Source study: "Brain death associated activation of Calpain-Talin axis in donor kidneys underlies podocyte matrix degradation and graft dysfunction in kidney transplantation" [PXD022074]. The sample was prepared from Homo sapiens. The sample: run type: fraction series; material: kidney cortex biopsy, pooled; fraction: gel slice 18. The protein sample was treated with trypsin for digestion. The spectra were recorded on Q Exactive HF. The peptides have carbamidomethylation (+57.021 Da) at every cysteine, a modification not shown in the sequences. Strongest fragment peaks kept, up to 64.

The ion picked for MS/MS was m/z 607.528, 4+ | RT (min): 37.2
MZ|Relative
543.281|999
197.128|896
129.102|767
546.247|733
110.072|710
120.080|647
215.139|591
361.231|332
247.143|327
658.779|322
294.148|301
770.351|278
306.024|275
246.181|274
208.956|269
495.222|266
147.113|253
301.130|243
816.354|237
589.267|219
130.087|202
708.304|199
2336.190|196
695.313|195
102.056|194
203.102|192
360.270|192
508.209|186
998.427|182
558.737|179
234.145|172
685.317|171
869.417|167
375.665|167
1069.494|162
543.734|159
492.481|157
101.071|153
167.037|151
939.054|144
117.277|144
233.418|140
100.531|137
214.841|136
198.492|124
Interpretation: ELTEEQGRDYHAEVFQTCSK
Match probability: 90%
Runners-up: none in contention
Modified residues: only the fixed ones
Chemical formula: C102H155N29O38S
Calculated monoisotopic mass: 2426.0809 Da
Explained intensity: 38%
Protein's organism: Homo sapiens
Neutral mass: 2426.083 Da
Order not shown by the fragments: E1-T3, E4-D9, Y10-H11, A12-E13, F15-Q16, T17-C18
Identified fragments: 101.071 [imm Q] | 102.056 [a1] | 110.072 [imm H] | 120.080 [imm F] | 129.102 [y1-H2O] | 130.087 [y1-NH3] | 147.113 [y1] | 215.139 [a2] | 234.145 [y2] | 495.222 [y4] | 685.317 [y11++] | 695.313 [y17+++] | 770.351 [y6] | 869.417 [y7] | 1069.494 [y9]